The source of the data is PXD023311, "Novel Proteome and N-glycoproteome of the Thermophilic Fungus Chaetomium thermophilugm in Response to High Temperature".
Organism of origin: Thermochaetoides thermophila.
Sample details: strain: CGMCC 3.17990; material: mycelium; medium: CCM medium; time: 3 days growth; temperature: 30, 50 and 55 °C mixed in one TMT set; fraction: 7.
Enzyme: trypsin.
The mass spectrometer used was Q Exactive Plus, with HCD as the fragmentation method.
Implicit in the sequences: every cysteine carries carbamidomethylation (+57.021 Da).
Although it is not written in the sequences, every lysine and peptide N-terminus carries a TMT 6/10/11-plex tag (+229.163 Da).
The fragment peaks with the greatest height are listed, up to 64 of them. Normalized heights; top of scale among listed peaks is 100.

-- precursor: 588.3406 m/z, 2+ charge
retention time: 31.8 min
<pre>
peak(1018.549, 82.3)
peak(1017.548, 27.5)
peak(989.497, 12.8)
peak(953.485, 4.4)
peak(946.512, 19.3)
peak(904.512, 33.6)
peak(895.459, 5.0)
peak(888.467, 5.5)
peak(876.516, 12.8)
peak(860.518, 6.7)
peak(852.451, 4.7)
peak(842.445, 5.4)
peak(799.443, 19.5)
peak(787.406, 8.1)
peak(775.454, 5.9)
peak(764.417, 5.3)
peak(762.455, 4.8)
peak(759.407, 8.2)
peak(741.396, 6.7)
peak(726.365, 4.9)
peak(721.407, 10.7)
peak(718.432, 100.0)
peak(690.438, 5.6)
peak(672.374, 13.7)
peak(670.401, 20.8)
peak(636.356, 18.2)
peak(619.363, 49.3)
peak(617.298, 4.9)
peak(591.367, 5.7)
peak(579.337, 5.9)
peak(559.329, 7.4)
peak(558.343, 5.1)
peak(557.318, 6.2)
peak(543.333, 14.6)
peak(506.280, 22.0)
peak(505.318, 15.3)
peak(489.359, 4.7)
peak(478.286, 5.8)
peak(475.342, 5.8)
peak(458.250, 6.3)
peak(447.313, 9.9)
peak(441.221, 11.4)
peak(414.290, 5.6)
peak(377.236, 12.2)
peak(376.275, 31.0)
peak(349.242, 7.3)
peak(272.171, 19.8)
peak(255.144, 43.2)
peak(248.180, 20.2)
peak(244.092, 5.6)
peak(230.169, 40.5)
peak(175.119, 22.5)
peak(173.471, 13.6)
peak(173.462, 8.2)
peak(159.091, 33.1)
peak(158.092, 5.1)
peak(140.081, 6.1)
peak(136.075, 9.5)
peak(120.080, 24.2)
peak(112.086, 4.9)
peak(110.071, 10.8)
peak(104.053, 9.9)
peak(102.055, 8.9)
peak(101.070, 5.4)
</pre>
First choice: FELVWPR
Posterior probability: 0.99
Modifications: only the fixed ones; Elemental formula: C55[13C]4H87N12[15N]O12; Calculated mass: 1174.6702 Da; Backbone bonds with an ion: 6 of 6; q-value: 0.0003; Protein match: CDP-diacylglycerol--glycerol-3-phosphate 3-phosphatidyltransferase (CTHT_0027700, G0S776); Location: 204-210; Observed mass: 1174.667 Da
Labelled peaks:
E immonium: 102.055
R-NH3 immonium: 112.086
F immonium: 120.080
y(1)-NH3: 158.092
W immonium: 159.091
y(1): 175.119
whole tag: 230.169
y(2)-NH3: 255.144
y(2): 272.171
a(1): 349.242
b(1): 377.236
y(3)-NH3: 441.221
y(3): 458.250
a(2): 478.286
b(2): 506.280
y(4): 557.318
precursor-H2O^2: 579.337
a(3): 591.367
b(3): 619.363
y(5): 670.401
a(4): 690.438
b(4): 718.432
y(6): 799.443
a(5): 876.516
b(5): 904.512
Looks chimeric with: ALEESTELIDQMQMEK (4+, m/z 589.05): y(1) 376.275, b(2) 414.290, y(2) 505.318, b(3) 543.333, y(3) 636.356, b(4) 672.374, b(5) 759.407, y(4) 764.417, y(5) 895.459, b(7) 989.497